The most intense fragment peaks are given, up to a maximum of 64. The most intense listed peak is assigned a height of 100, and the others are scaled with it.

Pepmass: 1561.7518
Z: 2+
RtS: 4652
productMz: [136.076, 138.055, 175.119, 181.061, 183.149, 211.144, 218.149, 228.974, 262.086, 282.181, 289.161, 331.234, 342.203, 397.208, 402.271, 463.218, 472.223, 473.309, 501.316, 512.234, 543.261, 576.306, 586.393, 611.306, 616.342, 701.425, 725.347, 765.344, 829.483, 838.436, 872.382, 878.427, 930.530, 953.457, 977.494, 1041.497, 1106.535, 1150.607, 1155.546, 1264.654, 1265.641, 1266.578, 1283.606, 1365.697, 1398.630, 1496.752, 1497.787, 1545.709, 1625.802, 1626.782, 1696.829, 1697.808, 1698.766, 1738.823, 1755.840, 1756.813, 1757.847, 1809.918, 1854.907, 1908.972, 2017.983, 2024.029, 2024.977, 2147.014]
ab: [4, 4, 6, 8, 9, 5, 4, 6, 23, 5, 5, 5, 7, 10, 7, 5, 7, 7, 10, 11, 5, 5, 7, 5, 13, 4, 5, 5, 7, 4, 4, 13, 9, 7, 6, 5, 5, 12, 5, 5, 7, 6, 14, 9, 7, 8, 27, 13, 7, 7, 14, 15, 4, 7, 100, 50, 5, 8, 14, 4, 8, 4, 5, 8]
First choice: NM(+15.99)PLADDVNLDVIAEMTNGYTGADIAALAK (confidence 99%)
Mods: oxidation on M2 | Elemental formula: C133H216N34O48S2 | Calculated mass: 3121.4948 Da | Intensity explained: 32% | Bond coverage: 21 of 29 | Neutral mass: 3121.489 Da | Order not shown by the fragments: N1-M2, P3-L4, D6-V8, N9-L10, G19-Y20, G22-A23, A29-K30
Peak assignments: 136.076 [immonium Y] | 218.149 [y2] | 262.086 [b2] | 282.181 [int. PLA] | 331.234 [y3] | 397.208 [int. PLAD] | 402.271 [y4] | 472.223 [b4] | 473.309 [y5] | 512.234 [int. PLADD] | 543.261 [b5] | 586.393 [y6] | 611.306 [int. PLADDV] | 701.425 [y7] | 829.483 [y9] | 872.382 [b8] | 930.530 [y10] | 1150.607 [y12] | 1264.654 [y13] | 1365.697 [y14] | 1496.752 [y15] | 1625.802 [y16] | 1626.782 [b15] | 1696.829 [y17] | 1809.918 [y18] | 1908.972 [y19] | 2024.029 [y20]

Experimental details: Sample details: organism: Metallosphaera javensis; material: whole cells; treatment: none (host monoculture). Proteolysis: trypsin. Instrument used: Orbitrap Exploris 480. Fragmentation used: HCD.